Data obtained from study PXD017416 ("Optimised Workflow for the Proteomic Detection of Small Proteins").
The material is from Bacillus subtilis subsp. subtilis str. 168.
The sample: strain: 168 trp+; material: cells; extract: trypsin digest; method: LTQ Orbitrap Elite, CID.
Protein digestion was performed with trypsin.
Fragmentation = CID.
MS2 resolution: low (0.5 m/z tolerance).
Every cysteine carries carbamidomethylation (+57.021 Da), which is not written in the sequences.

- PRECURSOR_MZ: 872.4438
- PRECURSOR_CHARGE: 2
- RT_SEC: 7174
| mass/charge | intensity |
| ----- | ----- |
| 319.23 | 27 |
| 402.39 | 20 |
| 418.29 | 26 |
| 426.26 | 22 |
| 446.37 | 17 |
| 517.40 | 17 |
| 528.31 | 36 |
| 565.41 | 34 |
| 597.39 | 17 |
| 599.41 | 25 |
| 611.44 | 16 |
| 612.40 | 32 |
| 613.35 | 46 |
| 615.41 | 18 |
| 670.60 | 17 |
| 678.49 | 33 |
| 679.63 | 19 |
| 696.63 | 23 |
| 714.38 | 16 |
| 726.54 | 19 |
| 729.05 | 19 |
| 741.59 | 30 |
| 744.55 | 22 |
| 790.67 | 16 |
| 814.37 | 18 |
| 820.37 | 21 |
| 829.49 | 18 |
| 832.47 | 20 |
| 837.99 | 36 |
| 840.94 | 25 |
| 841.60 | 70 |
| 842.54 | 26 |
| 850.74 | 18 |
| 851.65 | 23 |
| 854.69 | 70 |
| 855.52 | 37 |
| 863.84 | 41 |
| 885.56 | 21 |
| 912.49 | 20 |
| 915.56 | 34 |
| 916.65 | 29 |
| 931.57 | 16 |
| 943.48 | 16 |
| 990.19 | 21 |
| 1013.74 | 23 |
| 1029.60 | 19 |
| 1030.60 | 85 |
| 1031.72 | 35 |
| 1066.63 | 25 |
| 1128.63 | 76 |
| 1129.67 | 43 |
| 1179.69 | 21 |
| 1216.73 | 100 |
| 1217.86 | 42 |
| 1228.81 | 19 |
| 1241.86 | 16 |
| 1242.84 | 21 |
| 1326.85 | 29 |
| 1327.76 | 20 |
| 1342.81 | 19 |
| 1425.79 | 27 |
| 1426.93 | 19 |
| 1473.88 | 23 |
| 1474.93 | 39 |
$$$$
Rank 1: NGVTMLDTAYIYGIGR [0.99]
Molecular formula: C77H122N20O24S
Calculated mass: 1742.8662 Da
Precursor error: +3.9 ppm
Cleavages seen: 9 of 15
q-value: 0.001
Protein: Aldo-keto reductase IolS (iolS, P46336)
Protein positions: 47-62
Species: Bacillus subtilis
Order taken from the database: N1-V3, T4-M5, G13-R16
Explained peaks: 1128.63 y10, 841.60 y7, 1129.67 y10 M+1, 863.84 parent-H2O 2+, 565.41 y5, 678.49 y6, 842.54 y7 M+1, 599.41 b6-NH3, 1066.63 b10, 1473.88 y13, 1013.74 y9, 885.56 b9-H2O, 1179.69 b11, 402.39 y4, 912.49 y8, 832.47 b8, 679.63 y6 M+1, 1342.81 b12, 814.37 b8-H2O, 714.38 b7-NH3, 1241.86 y11